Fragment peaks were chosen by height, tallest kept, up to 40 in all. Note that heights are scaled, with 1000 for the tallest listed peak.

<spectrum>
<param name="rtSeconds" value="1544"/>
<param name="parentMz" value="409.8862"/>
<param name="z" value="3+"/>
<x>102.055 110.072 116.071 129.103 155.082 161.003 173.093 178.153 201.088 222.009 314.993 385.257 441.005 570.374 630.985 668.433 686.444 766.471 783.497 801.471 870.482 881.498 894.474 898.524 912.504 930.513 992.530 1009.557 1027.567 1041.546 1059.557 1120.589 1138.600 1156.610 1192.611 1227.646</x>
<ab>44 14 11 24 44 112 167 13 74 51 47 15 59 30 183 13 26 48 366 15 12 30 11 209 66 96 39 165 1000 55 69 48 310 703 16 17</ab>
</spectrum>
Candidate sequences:
1. AEEDGRGKLRP (99%)
Modified residues: none; Formula: C50H86N18O18; Monoisotopic mass: 1226.6367 Da; Mass error: +0.0 ppm; Matched intensity: 76%; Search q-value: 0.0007; Protein: Lysine-specific demethylase 4B (KDM4B, O94953); Order not fixed by the main ion series: G5-R6, G7-K8, L9-R10
Explained peaks: 102.055 = immonium E | 116.071 = y1 | 173.093 = a2 | 201.088 = b2 | 385.257 = y3 | 570.374 = y5 | 766.471 = y7-NH3 | 783.497 = y7 | 881.498 = y8-NH3 | 898.524 = y8 | 1009.557 = y9-H2O | 1027.567 = y9 | 1138.600 = y10-H2O | 1156.610 = y10 | 1227.646 = precursor

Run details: organism=Homo sapiens. Recorded for this sample: strain: HCT116; material: colon cancer cells. Enzyme field: none; sample not digested. These spectra were measured on Orbitrap Fusion Lumos.